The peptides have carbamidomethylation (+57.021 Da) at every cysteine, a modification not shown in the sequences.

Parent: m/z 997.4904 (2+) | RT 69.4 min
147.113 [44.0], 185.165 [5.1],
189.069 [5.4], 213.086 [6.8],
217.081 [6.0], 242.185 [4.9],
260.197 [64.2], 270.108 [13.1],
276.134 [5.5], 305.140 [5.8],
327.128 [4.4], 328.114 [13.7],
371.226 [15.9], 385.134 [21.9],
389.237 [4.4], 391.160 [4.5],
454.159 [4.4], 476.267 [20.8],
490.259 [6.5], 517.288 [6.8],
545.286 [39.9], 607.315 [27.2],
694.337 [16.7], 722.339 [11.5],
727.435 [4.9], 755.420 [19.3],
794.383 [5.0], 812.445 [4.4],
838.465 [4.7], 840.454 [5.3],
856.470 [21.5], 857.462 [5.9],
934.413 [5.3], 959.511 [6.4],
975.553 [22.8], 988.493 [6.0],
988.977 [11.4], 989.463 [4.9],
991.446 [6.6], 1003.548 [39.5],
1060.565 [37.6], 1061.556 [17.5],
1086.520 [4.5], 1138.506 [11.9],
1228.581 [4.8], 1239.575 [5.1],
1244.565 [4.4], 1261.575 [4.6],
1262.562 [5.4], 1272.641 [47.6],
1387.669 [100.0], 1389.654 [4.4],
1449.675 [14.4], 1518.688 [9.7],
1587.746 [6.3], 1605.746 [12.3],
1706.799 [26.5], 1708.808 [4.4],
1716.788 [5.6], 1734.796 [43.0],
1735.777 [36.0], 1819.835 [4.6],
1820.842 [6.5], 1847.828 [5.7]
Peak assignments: 147.113: y1; 260.197: y2; 389.237: y3; 476.267: y4; 607.315: y5; 722.339: y6; 934.413: y8; 991.446: y9; 1138.506: y10; 1239.575: y11; 1449.675: y13; 189.069: b2; 545.286: b5; 755.420: b7; 856.470: b8; 1003.548: b9; 1060.565: b10; 1272.641: b12; 1387.669: b13; 694.337: b13^2; 1518.688: b14; 1605.746: b15; 1734.796: b16; 242.185: y2-18; 371.226: y3-18; 838.465: b8-18; 1587.746: b15-18; 794.383: b15-18^2; 1716.788: b16-18; 517.288: a5; 988.493: precursor-18^2; 988.977: precursor-17^2; 213.086: int PD; 217.081: int SE; 270.108: int GPD; 328.114: int PDD; 385.134: int GPDD
Putative IDs:
1) MGLSRPLTFGPDDMSELK	0.98
PTMs: none
Elemental formula: C86H140N22O28S2
Theoretical neutral mass: 1992.9649 Da
Precursor mass error: +0.7 ppm
Explained intensity: 77%
Neutral mass: 1992.966 Da

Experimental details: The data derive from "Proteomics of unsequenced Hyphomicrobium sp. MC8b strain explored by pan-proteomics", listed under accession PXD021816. The origin of the sample is Hyphomicrobium sp. MC8b. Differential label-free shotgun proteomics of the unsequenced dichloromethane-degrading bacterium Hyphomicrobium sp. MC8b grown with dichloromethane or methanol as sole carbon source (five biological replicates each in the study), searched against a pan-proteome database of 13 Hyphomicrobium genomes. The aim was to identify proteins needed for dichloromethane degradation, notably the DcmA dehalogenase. Experimental condition: strain: MC8b; material: cells; medium: mineral minimal medium; time: exponential phase; genome: PRJEB40967. Peptides were produced with trypsin as the protease. The spectra were recorded on Q Exactive HF.